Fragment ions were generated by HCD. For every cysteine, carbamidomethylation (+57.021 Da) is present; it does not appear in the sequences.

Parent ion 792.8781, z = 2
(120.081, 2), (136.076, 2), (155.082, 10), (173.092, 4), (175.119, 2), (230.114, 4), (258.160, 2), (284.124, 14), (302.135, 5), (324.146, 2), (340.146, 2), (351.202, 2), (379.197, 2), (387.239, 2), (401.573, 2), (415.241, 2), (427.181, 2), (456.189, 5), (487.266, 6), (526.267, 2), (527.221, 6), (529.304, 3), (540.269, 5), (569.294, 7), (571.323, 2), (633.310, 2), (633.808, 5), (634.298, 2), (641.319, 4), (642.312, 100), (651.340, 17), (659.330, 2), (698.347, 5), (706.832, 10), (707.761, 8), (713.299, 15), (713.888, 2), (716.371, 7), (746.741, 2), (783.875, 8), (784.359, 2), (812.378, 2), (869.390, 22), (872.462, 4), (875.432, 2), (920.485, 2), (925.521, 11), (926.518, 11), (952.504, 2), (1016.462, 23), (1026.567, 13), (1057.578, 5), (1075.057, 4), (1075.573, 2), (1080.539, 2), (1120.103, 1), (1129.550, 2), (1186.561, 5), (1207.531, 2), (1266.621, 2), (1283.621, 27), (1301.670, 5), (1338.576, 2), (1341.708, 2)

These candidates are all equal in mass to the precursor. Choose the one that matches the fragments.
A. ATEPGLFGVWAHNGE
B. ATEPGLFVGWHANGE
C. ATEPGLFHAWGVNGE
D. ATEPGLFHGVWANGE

A, which is ATEPGLFGVWAHNGE. Tally of matched b and y ions: 18 for A, 16 for B, 13 for C and 13 for D.

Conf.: very strong, 99%
Identified fragments: 456.189 -> y(4), 527.221 -> y(5), 713.299 -> y(6), 812.378 -> y(7), 869.390 -> y(8), 1016.462 -> y(9), 1186.561 -> y(11), 1283.621 -> y(12), 642.312 -> y(12)++, 706.832 -> y(13)++, 173.092 -> b(2), 302.135 -> b(3), 569.294 -> b(6), 716.371 -> b(7), 872.462 -> b(9), 1129.550 -> b(11), 1266.621 -> b(12), 633.808 -> b(12)++, 633.310 -> y(12)-H2O++, 155.082 -> b(2)-H2O, 284.124 -> b(3)-H2O, 698.347 -> b(7)-H2O, 783.875 -> prec-H2O++, 784.359 -> prec-NH3++, 571.323 -> int PGLFGV, 120.081 -> F immonium